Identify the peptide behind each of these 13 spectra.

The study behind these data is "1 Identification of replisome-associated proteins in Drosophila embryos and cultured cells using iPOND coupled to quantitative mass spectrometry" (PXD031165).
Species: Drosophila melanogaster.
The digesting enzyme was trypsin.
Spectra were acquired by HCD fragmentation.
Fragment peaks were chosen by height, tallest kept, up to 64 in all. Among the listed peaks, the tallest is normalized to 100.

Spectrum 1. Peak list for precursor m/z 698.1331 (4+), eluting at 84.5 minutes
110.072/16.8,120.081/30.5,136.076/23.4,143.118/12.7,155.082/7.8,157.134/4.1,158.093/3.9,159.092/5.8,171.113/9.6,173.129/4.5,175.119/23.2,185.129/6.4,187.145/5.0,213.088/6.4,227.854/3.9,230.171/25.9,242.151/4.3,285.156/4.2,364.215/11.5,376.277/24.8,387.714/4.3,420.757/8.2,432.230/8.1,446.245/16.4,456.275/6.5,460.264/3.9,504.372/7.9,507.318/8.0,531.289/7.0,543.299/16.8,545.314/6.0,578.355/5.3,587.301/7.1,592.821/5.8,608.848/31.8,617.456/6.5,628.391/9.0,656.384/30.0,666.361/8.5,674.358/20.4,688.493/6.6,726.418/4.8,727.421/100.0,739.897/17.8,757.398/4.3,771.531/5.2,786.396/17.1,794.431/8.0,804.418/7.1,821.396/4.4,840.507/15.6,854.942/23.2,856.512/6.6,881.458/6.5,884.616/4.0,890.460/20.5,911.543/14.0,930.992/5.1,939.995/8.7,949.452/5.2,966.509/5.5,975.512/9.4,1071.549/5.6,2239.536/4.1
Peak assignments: [(175.119, "y1"), (531.289, "y4"), (608.848, "y8 2+"), (666.361, "y9 2+"), (739.897, "y10 2+"), (804.418, "y11 2+"), (854.942, "y12 2+"), (890.460, "y13 2+"), (939.995, "y14 2+"), (975.512, "y15 2+"), (446.245, "b2"), (543.299, "b3"), (656.384, "b4"), (727.421, "b5"), (840.507, "b6"), (911.543, "b7"), (158.093, "y1-NH3"), (881.458, "y13-H2O 2+"), (930.992, "y14-H2O 2+"), (966.509, "y15-H2O 2+"), (628.391, "a4"), (143.118, "int AV-CO"), (157.134, "int LA-CO"), (171.113, "int AV"), (185.129, "int LA"), (242.151, "int AVA"), (120.081, "F immonium"), (230.171, "tag ion")]
Plausible peptides:
- [+229.1629]-SEPLAIAVATEFDAQK[+229.1629]ENIER | high
Elemental formula: C117[13C]8H203N29[15N]2O40
Calculated monoisotopic mass: 2788.5013 Da
Precursor mass error: +0.7 ppm
Share of listed intensity explained: 62%
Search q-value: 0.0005

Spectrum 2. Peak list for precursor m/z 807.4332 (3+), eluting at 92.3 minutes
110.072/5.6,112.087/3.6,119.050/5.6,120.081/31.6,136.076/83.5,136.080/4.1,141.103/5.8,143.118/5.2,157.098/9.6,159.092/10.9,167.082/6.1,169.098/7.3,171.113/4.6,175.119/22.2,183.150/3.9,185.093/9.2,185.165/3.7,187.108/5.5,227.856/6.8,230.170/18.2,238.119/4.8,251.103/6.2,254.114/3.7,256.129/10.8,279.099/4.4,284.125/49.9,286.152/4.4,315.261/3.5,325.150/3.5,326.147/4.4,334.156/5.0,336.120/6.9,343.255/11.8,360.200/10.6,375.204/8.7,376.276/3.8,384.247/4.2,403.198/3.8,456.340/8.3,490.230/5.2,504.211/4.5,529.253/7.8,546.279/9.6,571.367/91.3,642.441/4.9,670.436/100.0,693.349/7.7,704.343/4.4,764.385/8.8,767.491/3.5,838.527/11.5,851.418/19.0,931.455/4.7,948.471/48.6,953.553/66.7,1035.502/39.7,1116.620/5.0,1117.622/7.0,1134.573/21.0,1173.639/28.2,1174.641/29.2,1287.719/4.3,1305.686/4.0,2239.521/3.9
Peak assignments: [(175.119, "y1"), (360.200, "y3"), (546.279, "y4"), (693.349, "y5"), (764.385, "y6"), (851.418, "y7"), (948.471, "y8"), (1035.502, "y9"), (1134.573, "y10"), (343.255, "b1"), (456.340, "b2"), (571.367, "b3"), (670.436, "b4"), (767.491, "b5"), (838.527, "b6"), (953.553, "b7"), (1116.620, "b8"), (1173.639, "b9"), (286.152, "y2-NH3"), (529.253, "y4-NH3"), (315.261, "a1"), (642.441, "a4"), (141.103, "int PA-CO"), (143.118, "int GL-CO"), (157.098, "int SP-CO"), (167.082, "int SP-H2O"), (169.098, "int PA"), (171.113, "int GL"), (185.093, "int SP"), (187.108, "int VS"), (238.119, "int PSA-H2O"), (251.103, "int DY-CO"), (256.129, "int PSA"), (279.099, "int DY"), (284.125, "int PAD"), (334.156, "int FW"), (336.120, "int DYG"), (403.198, "int PSAF"), (504.211, "int PADYG"), (112.087, "R-NH3 immonium"), (120.081, "F immonium"), (136.076, "Y immonium"), (159.092, "W immonium"), (230.170, "tag ion"), (1117.622, "b8 isotope"), (1174.641, "b9 isotope")]
Plausible peptides:
- [+229.1629]-LLDVPADYGLVSPSAFWGQR | high
Elemental formula: C110[13C]4H171N26[15N]O31
Calculated monoisotopic mass: 2419.2739 Da
Precursor mass error: +1.6 ppm
Share of listed intensity explained: 91%
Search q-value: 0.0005

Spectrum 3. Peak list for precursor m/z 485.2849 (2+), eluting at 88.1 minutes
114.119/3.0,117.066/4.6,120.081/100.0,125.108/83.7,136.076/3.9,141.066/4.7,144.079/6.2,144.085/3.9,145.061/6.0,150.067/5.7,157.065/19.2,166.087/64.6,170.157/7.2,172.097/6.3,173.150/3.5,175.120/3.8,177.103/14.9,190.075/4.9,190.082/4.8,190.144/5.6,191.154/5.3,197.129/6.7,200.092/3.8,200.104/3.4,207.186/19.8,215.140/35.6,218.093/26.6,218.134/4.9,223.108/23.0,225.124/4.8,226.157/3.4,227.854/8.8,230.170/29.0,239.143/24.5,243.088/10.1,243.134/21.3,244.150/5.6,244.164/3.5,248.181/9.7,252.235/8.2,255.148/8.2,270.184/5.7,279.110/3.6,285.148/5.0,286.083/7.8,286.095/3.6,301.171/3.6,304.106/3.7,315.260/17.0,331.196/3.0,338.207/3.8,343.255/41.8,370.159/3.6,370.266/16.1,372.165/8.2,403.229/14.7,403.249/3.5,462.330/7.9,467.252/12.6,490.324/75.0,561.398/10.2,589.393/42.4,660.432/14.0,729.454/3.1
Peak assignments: [(166.087, "y1"), (223.108, "y2"), (343.255, "b1"), (490.324, "b2"), (589.393, "b3"), (660.432, "b4"), (729.454, "b5-H2O"), (315.260, "a1"), (462.330, "a2"), (561.398, "a3"), (117.066, "int SG-CO"), (145.061, "int SG"), (120.081, "F immonium"), (230.170, "tag ion")]
Plausible peptides:
- [+229.1629]-IFVASGF | high
Elemental formula: C45[13C]4H73N8[15N]O11
Calculated monoisotopic mass: 968.5534 Da
Precursor mass error: +1.9 ppm
Share of listed intensity explained: 47%
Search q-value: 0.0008

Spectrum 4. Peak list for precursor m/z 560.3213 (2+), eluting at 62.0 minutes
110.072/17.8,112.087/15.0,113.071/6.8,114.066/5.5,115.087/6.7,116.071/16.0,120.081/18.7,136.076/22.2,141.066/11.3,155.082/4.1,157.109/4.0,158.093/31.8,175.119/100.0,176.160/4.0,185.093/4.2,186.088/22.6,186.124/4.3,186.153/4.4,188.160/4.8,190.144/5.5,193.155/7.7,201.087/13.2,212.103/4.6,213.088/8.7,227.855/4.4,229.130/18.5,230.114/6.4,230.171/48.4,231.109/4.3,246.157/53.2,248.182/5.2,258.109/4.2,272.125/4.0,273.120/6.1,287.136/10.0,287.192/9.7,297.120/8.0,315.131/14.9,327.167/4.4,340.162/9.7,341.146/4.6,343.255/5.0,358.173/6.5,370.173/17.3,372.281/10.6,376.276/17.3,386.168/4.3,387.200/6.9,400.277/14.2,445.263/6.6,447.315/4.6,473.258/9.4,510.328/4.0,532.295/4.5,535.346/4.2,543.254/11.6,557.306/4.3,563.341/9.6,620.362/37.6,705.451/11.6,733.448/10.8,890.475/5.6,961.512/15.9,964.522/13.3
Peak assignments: [(175.119, "y1"), (387.200, "y3"), (557.306, "y5"), (287.192, "b1"), (400.277, "b2"), (563.341, "b3"), (620.362, "b4"), (733.448, "b5"), (157.109, "y1-H2O"), (158.093, "y1-NH3"), (273.120, "y2-NH3"), (370.173, "y3-NH3"), (372.281, "a2"), (535.346, "a3"), (705.451, "a5"), (112.087, "R-NH3 immonium"), (136.076, "Y immonium"), (230.171, "tag ion")]
Plausible peptides:
- [+229.1629]-GLYGLPDR | high
Elemental formula: C48[13C]4H83N12[15N]O14
Calculated monoisotopic mass: 1118.6287 Da
Precursor mass error: -0.6 ppm
Share of listed intensity explained: 46%
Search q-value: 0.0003

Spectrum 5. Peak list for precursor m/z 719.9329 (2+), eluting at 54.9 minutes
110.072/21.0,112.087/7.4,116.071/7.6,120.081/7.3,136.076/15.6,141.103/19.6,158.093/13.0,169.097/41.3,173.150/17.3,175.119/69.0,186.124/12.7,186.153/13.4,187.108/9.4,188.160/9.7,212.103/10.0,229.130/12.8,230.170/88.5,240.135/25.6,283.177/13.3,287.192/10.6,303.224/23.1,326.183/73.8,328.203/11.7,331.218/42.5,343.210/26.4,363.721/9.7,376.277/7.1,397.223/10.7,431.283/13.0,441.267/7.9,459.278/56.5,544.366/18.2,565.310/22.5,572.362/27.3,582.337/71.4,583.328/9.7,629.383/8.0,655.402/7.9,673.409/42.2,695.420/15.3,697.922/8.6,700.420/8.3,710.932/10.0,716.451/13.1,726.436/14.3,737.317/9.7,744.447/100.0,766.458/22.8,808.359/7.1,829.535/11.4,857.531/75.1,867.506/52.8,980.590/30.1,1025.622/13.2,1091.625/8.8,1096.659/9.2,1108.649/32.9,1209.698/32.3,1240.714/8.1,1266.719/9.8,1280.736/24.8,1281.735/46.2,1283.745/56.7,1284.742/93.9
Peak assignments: [(175.119, "y1"), (343.210, "y3"), (582.337, "y6"), (695.420, "y7"), (766.458, "y8"), (867.506, "y9"), (980.590, "y10"), (1108.649, "y11"), (331.218, "b1"), (459.278, "b2"), (572.362, "b3"), (673.409, "b4"), (744.447, "b5"), (857.531, "b6"), (1025.622, "b8"), (1096.659, "b9"), (158.093, "y1-NH3"), (229.130, "y2-NH3"), (326.183, "y3-NH3"), (397.223, "y4-NH3"), (565.310, "y6-NH3"), (1091.625, "y11-NH3"), (441.267, "b2-H2O"), (655.402, "b4-H2O"), (726.436, "b5-H2O"), (303.224, "a1"), (431.283, "a2"), (544.366, "a3"), (716.451, "a5"), (829.535, "a6"), (710.932, "precursor-H2O 2+"), (141.103, "int PA-CO"), (169.097, "int PA"), (240.135, "int PAA"), (112.087, "R-NH3 immonium"), (230.170, "tag ion")]
Plausible peptides:
- [+229.1629]-TQITAIPAAPAR | high
Elemental formula: C61[13C]4H112N17[15N]O18
Calculated monoisotopic mass: 1437.8507 Da
Precursor mass error: +0.4 ppm
Share of listed intensity explained: 69%
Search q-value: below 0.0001

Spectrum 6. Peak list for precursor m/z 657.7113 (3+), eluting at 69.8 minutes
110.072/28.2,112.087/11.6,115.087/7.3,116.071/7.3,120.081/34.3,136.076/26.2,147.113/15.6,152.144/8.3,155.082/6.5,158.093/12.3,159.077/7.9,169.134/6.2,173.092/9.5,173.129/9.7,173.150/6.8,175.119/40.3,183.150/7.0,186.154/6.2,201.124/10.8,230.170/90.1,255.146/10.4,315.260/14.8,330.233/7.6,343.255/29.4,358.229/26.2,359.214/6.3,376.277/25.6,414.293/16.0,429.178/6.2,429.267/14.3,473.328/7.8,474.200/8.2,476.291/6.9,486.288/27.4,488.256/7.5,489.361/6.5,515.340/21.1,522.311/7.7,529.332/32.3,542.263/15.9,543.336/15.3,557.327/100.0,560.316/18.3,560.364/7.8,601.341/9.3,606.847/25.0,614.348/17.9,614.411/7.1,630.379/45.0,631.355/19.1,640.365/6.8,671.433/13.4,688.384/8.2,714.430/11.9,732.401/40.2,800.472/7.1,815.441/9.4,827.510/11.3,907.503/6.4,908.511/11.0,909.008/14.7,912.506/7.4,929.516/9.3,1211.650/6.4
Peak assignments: [(175.119, "y1"), (560.316, "y5"), (343.255, "b1"), (414.293, "b2"), (515.340, "b3"), (614.411, "b4"), (800.472, "b6"), (929.516, "b7"), (158.093, "y1-NH3"), (912.506, "y8-NH3"), (1211.650, "y11-NH3"), (315.260, "a1"), (112.087, "R-NH3 immonium"), (230.170, "tag ion")]
Plausible peptides:
- [+229.1629]-LATVEGEINRVNLTGR | high
Elemental formula: C81[13C]4H148N25[15N]O27
Calculated monoisotopic mass: 1970.1112 Da
Precursor mass error: +0.5 ppm
Share of listed intensity explained: 27%
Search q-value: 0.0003

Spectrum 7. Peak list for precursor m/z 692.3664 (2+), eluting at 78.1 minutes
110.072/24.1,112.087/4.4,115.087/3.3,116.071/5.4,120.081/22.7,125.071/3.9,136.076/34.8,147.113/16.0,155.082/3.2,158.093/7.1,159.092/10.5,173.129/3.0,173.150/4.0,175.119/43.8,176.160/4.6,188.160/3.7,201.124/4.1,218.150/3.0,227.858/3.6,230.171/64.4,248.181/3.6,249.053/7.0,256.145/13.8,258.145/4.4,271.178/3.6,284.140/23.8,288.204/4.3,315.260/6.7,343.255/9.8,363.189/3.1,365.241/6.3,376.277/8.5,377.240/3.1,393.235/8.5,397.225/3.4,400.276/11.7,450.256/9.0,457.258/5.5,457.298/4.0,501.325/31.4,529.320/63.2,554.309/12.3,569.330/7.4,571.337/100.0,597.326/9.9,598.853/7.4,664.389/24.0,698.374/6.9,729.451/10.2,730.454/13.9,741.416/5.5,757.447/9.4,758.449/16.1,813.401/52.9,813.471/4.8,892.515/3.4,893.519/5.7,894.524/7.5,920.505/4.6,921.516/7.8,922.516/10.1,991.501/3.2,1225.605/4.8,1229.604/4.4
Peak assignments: [(175.119, "y1"), (288.204, "y2"), (571.337, "y4"), (991.501, "y8"), (393.235, "b1"), (450.256, "b2"), (597.326, "b3"), (698.374, "b4"), (813.401, "b5"), (158.093, "y1-NH3"), (271.178, "y2-NH3"), (457.258, "y3-NH3"), (554.309, "y4-NH3"), (365.241, "a1"), (569.330, "a3"), (256.145, "int PW-CO"), (284.140, "int PW"), (397.225, "int PWL"), (112.087, "R-NH3 immonium"), (120.081, "F immonium"), (136.076, "Y immonium"), (159.092, "W immonium"), (230.171, "tag ion")]
Plausible peptides:
- [+229.1629]-YGFTDPWLR | high
Elemental formula: C64[13C]4H95N14[15N]O16
Calculated monoisotopic mass: 1382.7186 Da
Precursor mass error: -0.2 ppm
Share of listed intensity explained: 55%
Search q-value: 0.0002

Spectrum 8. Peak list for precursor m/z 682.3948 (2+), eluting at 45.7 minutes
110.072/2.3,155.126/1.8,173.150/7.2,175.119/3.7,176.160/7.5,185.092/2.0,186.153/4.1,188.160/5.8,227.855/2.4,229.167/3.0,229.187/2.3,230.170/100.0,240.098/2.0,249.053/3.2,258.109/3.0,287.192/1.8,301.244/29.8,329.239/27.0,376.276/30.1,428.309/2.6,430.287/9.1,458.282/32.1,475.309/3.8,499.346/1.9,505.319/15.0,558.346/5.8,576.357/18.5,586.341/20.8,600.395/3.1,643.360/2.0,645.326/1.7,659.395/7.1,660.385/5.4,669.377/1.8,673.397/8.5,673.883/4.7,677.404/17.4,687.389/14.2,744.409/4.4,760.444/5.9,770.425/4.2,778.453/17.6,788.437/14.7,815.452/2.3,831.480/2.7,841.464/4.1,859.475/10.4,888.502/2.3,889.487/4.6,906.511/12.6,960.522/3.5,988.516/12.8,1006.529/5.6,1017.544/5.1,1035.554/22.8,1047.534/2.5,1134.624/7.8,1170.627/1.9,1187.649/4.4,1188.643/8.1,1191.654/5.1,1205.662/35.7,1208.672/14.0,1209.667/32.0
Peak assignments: [(376.276, "y1"), (505.319, "y2"), (576.357, "y3"), (677.404, "y4"), (778.453, "y5"), (906.511, "y6"), (1035.554, "y7"), (329.239, "b1"), (458.282, "b2"), (586.341, "b3"), (687.389, "b4"), (788.437, "b5"), (859.475, "b6"), (988.516, "b7"), (659.395, "y4-H2O"), (760.444, "y5-H2O"), (888.502, "y6-H2O"), (889.487, "y6-NH3"), (1017.544, "y7-H2O"), (669.377, "b4-H2O"), (770.425, "b5-H2O"), (841.464, "b6-H2O"), (301.244, "a1"), (430.287, "a2"), (558.346, "a3"), (831.480, "a6"), (960.522, "a7"), (673.397, "precursor-H2O 2+"), (673.883, "precursor-NH3 2+"), (240.098, "int EQ-H2O"), (258.109, "int EQ"), (230.170, "tag ion")]
Plausible peptides:
- [+229.1629]-VEQTTAEK[+229.1629] | high
Elemental formula: C53[13C]8H104N12[15N]2O20
Calculated monoisotopic mass: 1362.7760 Da
Precursor mass error: -0.7 ppm
Share of listed intensity explained: 71%
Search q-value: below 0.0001

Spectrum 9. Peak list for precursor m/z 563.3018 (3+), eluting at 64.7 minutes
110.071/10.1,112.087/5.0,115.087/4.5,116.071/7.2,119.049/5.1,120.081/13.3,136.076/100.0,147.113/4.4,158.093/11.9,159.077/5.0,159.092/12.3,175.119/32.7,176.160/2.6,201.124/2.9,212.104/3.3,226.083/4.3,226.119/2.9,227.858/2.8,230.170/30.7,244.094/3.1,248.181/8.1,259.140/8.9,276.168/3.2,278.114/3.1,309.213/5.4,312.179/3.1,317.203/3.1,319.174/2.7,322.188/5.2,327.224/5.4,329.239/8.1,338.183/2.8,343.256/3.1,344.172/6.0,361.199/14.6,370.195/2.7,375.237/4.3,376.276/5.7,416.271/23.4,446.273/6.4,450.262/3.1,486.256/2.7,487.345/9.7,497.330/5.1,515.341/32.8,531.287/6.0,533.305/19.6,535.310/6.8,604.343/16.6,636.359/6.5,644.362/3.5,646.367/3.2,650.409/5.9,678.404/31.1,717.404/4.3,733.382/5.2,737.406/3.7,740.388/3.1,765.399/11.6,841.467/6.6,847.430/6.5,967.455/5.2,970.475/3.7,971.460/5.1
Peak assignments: [(175.119, "y1"), (276.168, "y2"), (375.237, "y3"), (446.273, "y4"), (533.305, "y5"), (604.343, "y6"), (733.382, "y7"), (847.430, "y8"), (329.239, "b1"), (416.271, "b2"), (515.341, "b3"), (678.404, "b4"), (841.467, "b5"), (158.093, "y1-NH3"), (259.140, "y2-NH3"), (497.330, "b3-H2O"), (487.345, "a3"), (650.409, "a4"), (159.077, "int AS"), (201.124, "int VT"), (226.083, "int NE-H2O"), (244.094, "int NE"), (278.114, "int YN"), (112.087, "R-NH3 immonium"), (136.076, "Y immonium"), (230.170, "tag ion")]
Plausible peptides:
- [+229.1629]-VSVYYNEASAVTR | high
Elemental formula: C72[13C]4H119N18[15N]O24
Calculated monoisotopic mass: 1686.8780 Da
Precursor mass error: +3.3 ppm
Share of listed intensity explained: 66%
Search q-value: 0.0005

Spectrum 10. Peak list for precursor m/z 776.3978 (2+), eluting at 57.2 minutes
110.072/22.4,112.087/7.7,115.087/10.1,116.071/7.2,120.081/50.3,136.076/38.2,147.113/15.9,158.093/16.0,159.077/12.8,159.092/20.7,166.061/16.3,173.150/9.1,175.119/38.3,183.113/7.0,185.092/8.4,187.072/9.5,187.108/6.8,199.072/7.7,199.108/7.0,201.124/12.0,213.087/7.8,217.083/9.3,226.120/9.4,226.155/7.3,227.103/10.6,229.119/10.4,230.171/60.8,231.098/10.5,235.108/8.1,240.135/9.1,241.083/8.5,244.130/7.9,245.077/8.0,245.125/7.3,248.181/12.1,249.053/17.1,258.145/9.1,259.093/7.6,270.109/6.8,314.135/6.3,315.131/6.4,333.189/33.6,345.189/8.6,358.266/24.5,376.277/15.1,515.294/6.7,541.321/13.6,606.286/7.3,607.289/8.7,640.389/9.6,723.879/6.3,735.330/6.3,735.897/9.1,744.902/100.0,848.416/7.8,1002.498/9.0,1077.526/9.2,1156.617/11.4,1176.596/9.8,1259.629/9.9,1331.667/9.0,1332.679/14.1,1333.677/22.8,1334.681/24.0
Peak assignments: [(175.119, "y1"), (333.189, "y3"), (606.286, "y6"), (735.330, "y7"), (848.416, "y8"), (158.093, "y1-NH3"), (245.125, "y2-NH3"), (541.321, "b3-CH4SO"), (640.389, "b4-CH4SO"), (112.087, "R-NH3 immonium"), (230.171, "tag ion")]
Plausible peptides:
- [+229.1629]-M[+15.9949]VEVLEGTDASR | fairly high
Elemental formula: C61[13C]4H111N16[15N]O24S
Calculated monoisotopic mass: 1550.7813 Da
Precursor mass error: -0.2 ppm
Share of listed intensity explained: 22%
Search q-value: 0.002

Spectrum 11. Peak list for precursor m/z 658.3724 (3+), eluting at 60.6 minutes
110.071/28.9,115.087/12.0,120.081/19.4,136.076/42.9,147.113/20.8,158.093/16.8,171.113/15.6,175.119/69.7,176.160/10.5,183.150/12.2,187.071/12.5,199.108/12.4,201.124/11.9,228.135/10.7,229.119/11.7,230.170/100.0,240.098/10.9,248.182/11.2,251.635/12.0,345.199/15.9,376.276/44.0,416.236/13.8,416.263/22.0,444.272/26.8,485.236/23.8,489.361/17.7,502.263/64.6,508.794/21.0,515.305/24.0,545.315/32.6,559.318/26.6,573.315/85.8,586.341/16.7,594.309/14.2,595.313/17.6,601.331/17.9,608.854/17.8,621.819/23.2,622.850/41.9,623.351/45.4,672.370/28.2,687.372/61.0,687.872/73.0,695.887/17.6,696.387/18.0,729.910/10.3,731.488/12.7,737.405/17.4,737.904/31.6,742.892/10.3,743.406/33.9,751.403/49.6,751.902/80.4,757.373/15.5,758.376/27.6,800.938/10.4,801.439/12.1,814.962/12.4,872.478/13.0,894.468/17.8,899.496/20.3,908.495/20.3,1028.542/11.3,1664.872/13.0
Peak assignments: [(376.276, "y1"), (489.361, "y2"), (731.488, "y4"), (729.910, "y11 2+"), (814.962, "y13 2+"), (345.199, "b1"), (416.236, "b2"), (515.305, "b3"), (586.341, "b4"), (621.819, "b10 2+"), (230.170, "tag ion")]
Plausible peptides:
- [+229.1629]-DAVAANERADELLK[+229.1629] | fairly high
Elemental formula: C79[13C]8H147N21[15N]2O28
Calculated monoisotopic mass: 1972.0995 Da
Precursor mass error: -2.1 ppm
Share of listed intensity explained: 17%
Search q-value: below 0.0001

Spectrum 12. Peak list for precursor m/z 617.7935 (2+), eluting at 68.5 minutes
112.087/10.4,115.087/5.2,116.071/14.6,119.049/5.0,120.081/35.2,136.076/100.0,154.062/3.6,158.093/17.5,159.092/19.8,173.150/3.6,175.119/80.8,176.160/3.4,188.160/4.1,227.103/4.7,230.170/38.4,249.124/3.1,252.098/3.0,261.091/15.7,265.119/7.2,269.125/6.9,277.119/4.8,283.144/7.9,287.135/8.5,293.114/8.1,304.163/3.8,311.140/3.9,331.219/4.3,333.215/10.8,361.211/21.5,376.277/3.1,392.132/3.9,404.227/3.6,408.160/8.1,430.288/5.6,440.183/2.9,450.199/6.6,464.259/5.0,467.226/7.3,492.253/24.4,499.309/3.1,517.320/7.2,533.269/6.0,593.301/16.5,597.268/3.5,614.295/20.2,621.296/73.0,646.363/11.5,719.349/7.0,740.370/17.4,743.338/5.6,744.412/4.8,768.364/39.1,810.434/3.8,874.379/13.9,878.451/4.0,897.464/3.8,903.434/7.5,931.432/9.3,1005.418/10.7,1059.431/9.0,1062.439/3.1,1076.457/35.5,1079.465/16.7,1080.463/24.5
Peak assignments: [(175.119, "y1"), (304.163, "y2"), (467.226, "y3"), (614.295, "y4"), (743.338, "y5"), (874.379, "y6"), (361.211, "b1"), (492.253, "b2"), (621.296, "b3"), (768.364, "b4"), (931.432, "b5"), (158.093, "y1-NH3"), (287.135, "y2-NH3"), (450.199, "y3-NH3"), (597.268, "y4-NH3"), (333.215, "a1"), (464.259, "a2"), (593.301, "a3"), (740.370, "a4"), (903.434, "a5"), (249.124, "int EF-CO"), (261.091, "int ME"), (265.119, "int YE-CO"), (277.119, "int EF"), (283.144, "int FY-CO"), (293.114, "int YE"), (311.140, "int FY"), (408.160, "int MEF"), (440.183, "int EFY"), (112.087, "R-NH3 immonium"), (120.081, "F immonium"), (136.076, "Y immonium"), (230.170, "tag ion")]
Plausible peptides:
- [+229.1629]-MMEFYER | high
Elemental formula: C52[13C]4H84N11[15N]O15S2
Calculated monoisotopic mass: 1233.5725 Da
Precursor mass error: -0.0 ppm
Share of listed intensity explained: 72%
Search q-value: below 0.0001

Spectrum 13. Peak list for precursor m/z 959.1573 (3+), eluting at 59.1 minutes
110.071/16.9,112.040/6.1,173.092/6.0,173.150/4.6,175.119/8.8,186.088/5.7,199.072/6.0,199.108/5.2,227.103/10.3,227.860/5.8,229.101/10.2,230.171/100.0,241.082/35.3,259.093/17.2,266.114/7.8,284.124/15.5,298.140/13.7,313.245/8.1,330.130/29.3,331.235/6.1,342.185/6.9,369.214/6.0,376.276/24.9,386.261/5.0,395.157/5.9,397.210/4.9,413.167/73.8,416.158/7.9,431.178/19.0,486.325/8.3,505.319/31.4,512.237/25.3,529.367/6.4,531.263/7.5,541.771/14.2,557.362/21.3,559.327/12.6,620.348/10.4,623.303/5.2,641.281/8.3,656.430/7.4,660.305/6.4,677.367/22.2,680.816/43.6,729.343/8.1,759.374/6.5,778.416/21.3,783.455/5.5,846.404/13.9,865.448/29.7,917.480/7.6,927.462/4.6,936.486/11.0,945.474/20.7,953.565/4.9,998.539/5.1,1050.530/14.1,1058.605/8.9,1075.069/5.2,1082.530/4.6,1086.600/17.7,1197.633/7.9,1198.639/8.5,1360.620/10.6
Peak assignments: [(376.276, "y1"), (505.319, "y2"), (620.348, "y3"), (677.367, "y4"), (778.416, "y5"), (865.448, "y6"), (936.486, "y7"), (1050.530, "y8"), (259.093, "b2"), (330.130, "b3"), (431.178, "b4"), (729.343, "b7"), (1086.600, "b8"), (241.082, "b2-H2O"), (413.167, "b4-H2O"), (512.237, "b5-H2O"), (1058.605, "a8"), (173.092, "int AT"), (186.088, "int NA"), (199.108, "int PE-CO"), (227.103, "int PE"), (298.140, "int PEA"), (397.210, "int PEAV"), (486.325, "int QK[+229.1629]"), (557.362, "int AQK[+229.1629]"), (641.281, "int PEAVED"), (656.430, "int VAQK[+229.1629]"), (230.171, "tag ion")]
Plausible peptides:
- [+42.0106]-SEATVAQK[+229.1629]PEAVEDVNASTGDEK[+229.1629] | high
Elemental formula: C115[13C]8H201N29[15N]2O47
Calculated monoisotopic mass: 2874.4500 Da
Precursor mass error: +0.0 ppm
Share of listed intensity explained: 64%
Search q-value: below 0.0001